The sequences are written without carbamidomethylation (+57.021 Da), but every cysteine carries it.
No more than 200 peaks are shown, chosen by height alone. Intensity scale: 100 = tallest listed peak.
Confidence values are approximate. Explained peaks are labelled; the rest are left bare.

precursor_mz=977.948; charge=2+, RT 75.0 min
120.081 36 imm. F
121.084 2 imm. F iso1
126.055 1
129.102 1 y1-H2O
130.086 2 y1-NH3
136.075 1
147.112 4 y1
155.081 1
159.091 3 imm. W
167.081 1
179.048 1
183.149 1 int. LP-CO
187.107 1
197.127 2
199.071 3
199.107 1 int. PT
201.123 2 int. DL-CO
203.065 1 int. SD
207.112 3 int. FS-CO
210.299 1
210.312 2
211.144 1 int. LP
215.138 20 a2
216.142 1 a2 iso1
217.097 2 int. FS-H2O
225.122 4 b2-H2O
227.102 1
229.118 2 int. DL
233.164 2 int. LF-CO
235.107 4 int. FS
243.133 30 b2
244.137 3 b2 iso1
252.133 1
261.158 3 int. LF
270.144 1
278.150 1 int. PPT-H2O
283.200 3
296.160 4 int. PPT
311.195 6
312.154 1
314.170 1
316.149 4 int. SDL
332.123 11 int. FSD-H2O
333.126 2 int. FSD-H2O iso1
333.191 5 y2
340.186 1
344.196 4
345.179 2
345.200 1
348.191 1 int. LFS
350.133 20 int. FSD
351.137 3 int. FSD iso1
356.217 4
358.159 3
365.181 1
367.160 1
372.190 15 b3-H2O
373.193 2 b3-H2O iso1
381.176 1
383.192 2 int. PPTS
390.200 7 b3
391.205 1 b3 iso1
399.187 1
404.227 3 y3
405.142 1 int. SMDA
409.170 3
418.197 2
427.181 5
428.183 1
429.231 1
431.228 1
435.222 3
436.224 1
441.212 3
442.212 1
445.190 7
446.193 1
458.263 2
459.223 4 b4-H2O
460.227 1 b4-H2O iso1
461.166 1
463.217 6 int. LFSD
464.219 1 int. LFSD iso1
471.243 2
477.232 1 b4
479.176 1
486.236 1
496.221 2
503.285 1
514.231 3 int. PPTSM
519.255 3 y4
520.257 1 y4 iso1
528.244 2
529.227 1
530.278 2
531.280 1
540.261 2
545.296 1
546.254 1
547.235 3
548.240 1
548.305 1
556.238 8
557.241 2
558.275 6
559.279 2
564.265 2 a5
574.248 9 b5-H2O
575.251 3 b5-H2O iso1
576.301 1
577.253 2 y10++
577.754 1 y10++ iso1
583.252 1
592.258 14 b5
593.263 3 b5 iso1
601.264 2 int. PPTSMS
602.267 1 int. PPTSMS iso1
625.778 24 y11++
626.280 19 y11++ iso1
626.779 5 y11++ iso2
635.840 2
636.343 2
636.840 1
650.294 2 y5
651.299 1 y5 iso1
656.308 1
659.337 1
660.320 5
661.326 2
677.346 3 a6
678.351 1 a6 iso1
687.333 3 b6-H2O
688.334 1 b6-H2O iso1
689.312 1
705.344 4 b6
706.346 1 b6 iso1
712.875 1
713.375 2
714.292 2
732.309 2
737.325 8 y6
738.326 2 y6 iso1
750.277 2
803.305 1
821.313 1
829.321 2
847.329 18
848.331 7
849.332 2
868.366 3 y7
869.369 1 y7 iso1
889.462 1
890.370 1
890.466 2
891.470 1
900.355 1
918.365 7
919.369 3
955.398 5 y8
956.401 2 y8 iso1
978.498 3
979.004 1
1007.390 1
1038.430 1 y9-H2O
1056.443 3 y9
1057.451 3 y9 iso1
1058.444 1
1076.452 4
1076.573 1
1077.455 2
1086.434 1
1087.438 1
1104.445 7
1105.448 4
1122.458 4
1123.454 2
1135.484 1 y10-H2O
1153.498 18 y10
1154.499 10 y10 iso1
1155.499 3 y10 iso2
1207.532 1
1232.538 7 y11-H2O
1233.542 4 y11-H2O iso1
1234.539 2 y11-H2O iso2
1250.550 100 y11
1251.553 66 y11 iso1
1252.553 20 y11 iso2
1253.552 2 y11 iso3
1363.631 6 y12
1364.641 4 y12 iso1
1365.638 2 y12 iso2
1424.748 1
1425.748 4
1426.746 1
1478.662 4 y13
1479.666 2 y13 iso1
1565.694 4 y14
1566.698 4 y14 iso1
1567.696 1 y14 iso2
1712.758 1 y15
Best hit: ELFSDLPPTSMSMDAWK [confident, 99%]
PTMs: none; Chemical formula: C87H131N19O28S2; Calculated monoisotopic mass: 1953.8852 Da; Intensity explained: 74%; Bonds covered: 15 of 16; Precursor neutral mass: 1953.881 Da

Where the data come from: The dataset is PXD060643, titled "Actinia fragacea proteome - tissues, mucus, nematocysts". Organism: Actinia fragacea. Experimental condition: material: nematocysts; extract: SDT buffer protein extract, trypsin digest. The protease here was trypsin. Instrument | Q Exactive HF.